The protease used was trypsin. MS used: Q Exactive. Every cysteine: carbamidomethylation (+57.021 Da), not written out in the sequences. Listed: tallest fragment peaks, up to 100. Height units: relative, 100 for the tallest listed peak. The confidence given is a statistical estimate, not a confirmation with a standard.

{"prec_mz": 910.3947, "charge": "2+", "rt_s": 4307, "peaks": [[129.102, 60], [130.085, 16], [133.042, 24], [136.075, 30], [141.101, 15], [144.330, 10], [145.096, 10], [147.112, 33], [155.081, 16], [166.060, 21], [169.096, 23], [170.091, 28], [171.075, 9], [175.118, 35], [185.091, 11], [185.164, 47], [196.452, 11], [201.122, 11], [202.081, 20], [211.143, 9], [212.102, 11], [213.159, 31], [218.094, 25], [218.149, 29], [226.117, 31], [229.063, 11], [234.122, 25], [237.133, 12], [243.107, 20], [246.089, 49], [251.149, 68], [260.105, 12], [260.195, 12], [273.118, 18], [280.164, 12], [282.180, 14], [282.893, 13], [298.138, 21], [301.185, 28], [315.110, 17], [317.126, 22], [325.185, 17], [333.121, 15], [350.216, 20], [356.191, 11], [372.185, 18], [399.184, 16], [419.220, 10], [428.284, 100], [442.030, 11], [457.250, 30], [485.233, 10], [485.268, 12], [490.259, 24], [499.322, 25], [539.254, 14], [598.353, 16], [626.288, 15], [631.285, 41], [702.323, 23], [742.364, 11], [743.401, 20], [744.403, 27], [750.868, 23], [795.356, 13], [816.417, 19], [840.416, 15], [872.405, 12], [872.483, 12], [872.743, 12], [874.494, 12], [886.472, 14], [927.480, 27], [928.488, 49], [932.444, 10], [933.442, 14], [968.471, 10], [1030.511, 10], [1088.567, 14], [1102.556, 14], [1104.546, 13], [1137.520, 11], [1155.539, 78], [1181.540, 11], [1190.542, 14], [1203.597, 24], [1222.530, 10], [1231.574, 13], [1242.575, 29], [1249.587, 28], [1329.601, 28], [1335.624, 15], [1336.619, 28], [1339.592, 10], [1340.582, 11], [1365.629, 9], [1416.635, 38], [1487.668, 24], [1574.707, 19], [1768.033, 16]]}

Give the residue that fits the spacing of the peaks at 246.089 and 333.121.
The peaks are 87.032 apart, matching serine (S) with residue mass 87.032.

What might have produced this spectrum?
NMSASSSPMSTLSSNYR
How sure: very likely, 90%
Close rivals: -

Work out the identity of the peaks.
y1 (175.118), y4 (539.254), y5 (626.288), y7 (840.416), y10 (1155.539), y11 (1242.575), y12 (1329.601), y13 (1416.635), y14 (1487.668), y15 (1574.707), b2 (246.089), b3 (333.121), y10-H2O (1137.520), b2-NH3 (229.063), b3-H2O (315.110), a2 (218.094), Y immonium (136.075)

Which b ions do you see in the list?
b2 and b3.

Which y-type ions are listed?
y1, y4, y5, y7, y10, y11, y12, y13, y14 and y15.